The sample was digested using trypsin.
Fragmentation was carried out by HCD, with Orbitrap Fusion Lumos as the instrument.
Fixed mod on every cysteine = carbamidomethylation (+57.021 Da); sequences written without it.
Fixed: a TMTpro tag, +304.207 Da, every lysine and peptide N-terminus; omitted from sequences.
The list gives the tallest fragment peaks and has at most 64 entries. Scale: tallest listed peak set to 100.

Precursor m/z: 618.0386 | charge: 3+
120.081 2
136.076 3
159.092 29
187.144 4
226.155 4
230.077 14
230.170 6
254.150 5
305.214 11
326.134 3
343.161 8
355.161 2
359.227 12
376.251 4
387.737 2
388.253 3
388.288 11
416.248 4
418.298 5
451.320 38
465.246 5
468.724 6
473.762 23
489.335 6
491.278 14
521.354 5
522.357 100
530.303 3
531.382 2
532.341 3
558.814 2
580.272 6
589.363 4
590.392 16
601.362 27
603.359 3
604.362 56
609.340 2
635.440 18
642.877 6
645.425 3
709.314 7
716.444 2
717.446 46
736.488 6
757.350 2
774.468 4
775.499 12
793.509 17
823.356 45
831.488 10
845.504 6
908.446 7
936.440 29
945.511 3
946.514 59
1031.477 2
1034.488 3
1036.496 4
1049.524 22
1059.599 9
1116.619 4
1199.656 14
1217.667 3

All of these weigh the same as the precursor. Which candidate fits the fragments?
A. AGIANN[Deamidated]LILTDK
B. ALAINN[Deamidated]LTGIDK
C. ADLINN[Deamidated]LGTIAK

Selected: C, ADLINN[Deamidated]LGTIAK. Compare the matched b and y ions: 2 for A, 3 for B and 14 for C.

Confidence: very strong, 99%
Interpreted peaks:
230.08,NN[Deamidated] internal
305.21,cleaved tag
343.16,INN[Deamidated] internal
376.25,b1
388.25,y5-H2O^2
451.32,y1
491.28,b2
522.36,y2
604.36,b3
635.44,y3
717.45,b4
736.49,y4
775.50,y5-H2O
793.51,y5
831.49,b5
946.51,b6
1059.60,b7
1116.62,b8
1199.66,b9-H2O
1217.67,b9